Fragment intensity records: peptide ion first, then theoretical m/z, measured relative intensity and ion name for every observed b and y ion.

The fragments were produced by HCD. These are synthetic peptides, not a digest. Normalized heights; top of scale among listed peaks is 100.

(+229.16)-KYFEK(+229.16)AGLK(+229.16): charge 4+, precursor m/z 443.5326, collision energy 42
376.276 100 <y1>, 487.842 27 <y5 2+>, 489.360 19 <y2>, 521.328 69 <b2>, 546.381 37 <y3>
552.363 21 <y6 2+>, 577.852 4 <b5 2+>, 617.418 20 <y4>, 625.897 4 <y7 2+>, 668.397 8 <b3>

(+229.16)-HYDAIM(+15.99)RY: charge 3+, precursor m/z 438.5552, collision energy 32
182.081 3 <y1>, 184.118 13 <b1 2+>, 265.650 5 <b2 2+>, 299.655 2 <y4 2+>, 323.163 100 <b3 2+>
338.182 4 <y2>, 358.682 18 <b4 2+>, 367.229 100 <b1>, 485.218 26 <y3>, 530.292 8 <b2>
598.302 13 <y4>, 645.319 33 <b3>, 669.339 16 <y5>, 716.357 25 <b4>, 784.366 11 <y6>
829.441 1 <b5>, 947.429 1 <y7>

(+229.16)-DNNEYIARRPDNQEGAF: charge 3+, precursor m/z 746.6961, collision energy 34
166.086 100 <y1>, 237.123 26 <y2>, 294.145 5 <y3>, 345.197 40 <b1>, 423.187 5 <y4>
459.240 16 <b2>, 573.283 40 <b3>, 595.289 5 <y10 2+>, 603.309 19 <b8 2+>, 630.808 2 <y11 2+>
665.289 12 <y6>, 681.360 16 <b9 2+>, 687.350 5 <y12 2+>, 702.326 98 <b4>, 729.886 7 <b10 2+>
768.881 40 <y13 2+>, 787.400 72 <b11 2+>, 844.421 9 <b12 2+>, 865.389 37 <b5>, 877.369 7 <y8>
890.424 2 <y15 2+>, 947.446 30 <y16 2+>, 978.473 7 <b6>, 1001.482 2 <b15 2+>, 1033.470 12 <y9>
1049.510 2 <b7>

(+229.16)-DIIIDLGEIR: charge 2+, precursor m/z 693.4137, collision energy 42
175.119 58 <y1>, 288.203 81 <y2>, 345.197 83 <b1>, 417.246 4 <y3>, 458.281 55 <b2>
474.267 6 <y4>, 571.365 56 <b3>, 587.351 100 <y5>, 684.449 16 <b4>, 702.378 8 <y6>
799.476 58 <b5>, 815.462 8 <y7>, 912.560 6 <b6>, 928.546 9 <y8>, 969.582 11 <b7>
1041.630 16 <y9>, 1098.624 8 <b8>

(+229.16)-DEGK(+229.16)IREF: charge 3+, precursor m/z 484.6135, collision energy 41
166.086 12 <y1>, 345.197 32 <b1>, 444.763 100 <b4 2+>, 451.230 5 <y3>, 461.290 1 <y5 2+>
474.240 18 <b2>, 489.800 15 <y6 2+>, 501.305 29 <b5 2+>, 531.261 7 <b3>, 554.322 31 <y7 2+>
564.314 6 <y4>